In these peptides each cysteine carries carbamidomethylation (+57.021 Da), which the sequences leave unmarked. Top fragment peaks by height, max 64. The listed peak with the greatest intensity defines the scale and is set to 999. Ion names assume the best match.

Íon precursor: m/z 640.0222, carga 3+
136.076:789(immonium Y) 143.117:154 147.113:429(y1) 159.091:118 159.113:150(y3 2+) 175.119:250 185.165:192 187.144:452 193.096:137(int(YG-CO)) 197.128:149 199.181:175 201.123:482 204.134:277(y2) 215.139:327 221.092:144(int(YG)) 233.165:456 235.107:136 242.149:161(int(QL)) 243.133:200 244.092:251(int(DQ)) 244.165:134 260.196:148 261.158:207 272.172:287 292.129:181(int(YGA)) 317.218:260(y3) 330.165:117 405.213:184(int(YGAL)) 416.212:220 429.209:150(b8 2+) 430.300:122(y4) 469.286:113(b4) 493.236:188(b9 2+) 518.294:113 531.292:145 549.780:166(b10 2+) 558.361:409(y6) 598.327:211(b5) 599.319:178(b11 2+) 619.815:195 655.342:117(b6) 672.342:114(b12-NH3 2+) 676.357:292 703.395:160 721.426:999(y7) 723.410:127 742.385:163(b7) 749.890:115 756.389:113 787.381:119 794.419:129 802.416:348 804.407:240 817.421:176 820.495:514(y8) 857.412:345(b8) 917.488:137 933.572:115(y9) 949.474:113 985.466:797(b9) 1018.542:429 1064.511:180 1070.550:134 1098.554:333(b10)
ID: LRAQEGSDQLVYGALIGK, probability 0.90
PTMs: none
Molecular formula: C84H140N24O27
Monoisotopic mass: 1917.0320 Da
Mass error: +6.7 ppm
Cleavages seen: 13 of 17
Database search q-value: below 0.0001
From protein: COP9 signalosome complex subunit 6 (100122872, A0A7M7GBS3)
Position in protein: 91-108
Taxon: Nasonia vitripennis
Neutral mass: 1917.045 Da
Stretches of unproven order: L1-Q4, G13-A14

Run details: Source species: Nasonia vitripennis. Digestion: trypsin. The instrument was Q Exactive HF.